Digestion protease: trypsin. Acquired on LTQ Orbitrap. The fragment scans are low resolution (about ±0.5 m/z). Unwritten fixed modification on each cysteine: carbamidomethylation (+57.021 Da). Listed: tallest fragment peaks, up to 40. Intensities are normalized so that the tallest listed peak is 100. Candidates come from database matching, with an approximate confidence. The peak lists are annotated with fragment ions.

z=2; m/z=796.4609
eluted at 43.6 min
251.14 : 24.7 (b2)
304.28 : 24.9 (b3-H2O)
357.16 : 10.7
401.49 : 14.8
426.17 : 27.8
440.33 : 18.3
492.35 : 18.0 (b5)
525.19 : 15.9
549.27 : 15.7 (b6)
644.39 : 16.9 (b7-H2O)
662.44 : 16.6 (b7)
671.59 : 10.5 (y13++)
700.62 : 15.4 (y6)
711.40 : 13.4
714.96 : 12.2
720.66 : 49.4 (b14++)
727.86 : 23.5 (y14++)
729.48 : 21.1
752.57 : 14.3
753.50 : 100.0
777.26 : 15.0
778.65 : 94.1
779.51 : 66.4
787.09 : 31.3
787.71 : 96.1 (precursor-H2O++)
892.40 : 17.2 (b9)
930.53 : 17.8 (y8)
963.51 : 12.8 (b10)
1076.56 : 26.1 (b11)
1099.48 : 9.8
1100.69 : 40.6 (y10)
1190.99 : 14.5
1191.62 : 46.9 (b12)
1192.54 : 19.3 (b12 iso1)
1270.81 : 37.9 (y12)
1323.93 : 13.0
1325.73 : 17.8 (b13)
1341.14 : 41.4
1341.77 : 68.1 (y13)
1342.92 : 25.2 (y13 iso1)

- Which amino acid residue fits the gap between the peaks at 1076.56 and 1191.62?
  Spacing 115.06 -> aspartate (D), residue mass 115.03.

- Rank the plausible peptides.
  HLAGLGLTEAIDK[+6.0201]NK[+6.0201] (99%)

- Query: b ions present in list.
  b2, b5, b6, b7, b9, b10, b11, b12, b13 and b14.

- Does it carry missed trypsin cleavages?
  Zero missed sites.